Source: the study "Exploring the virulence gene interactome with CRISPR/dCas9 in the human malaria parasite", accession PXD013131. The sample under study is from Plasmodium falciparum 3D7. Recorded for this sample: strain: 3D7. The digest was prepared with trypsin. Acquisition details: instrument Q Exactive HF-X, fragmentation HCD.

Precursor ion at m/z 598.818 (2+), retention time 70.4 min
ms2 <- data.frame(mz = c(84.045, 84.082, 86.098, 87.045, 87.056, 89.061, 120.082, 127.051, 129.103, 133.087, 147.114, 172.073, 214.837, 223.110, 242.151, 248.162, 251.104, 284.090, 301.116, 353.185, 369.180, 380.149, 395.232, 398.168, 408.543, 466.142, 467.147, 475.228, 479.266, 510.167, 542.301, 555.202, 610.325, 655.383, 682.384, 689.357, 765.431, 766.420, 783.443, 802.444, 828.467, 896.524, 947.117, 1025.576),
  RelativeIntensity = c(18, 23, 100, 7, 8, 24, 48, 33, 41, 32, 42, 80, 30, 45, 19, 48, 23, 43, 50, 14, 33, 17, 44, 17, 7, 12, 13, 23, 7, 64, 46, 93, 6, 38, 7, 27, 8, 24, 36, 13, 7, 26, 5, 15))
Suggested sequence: GNELQIFFTK
Estimated confidence: 99%
Elemental formula: C56H85N13O16 | Bond coverage: 8 of 9 | Source protein: ABC transporter E family member 1, putative (PF3D7_1368200, Q8I6Z4) | Protein positions: 163-172 | Neutral mass: 1195.621 Da
Annotation: imm L/I 86.098, b2 172.073, b3 301.116, imm F 120.082, y2 248.162, y4 542.301, y3 395.232, b3-NH3 284.090, y1 147.114, y1-H2O 129.103, y5 655.383, y6 783.443, y7 896.524, y6-NH3 766.420, imm K-NH3 84.082, LQ internal 242.151, imm E-H2O 84.045, y8 1025.576, y6-H2O 765.431, imm N 87.056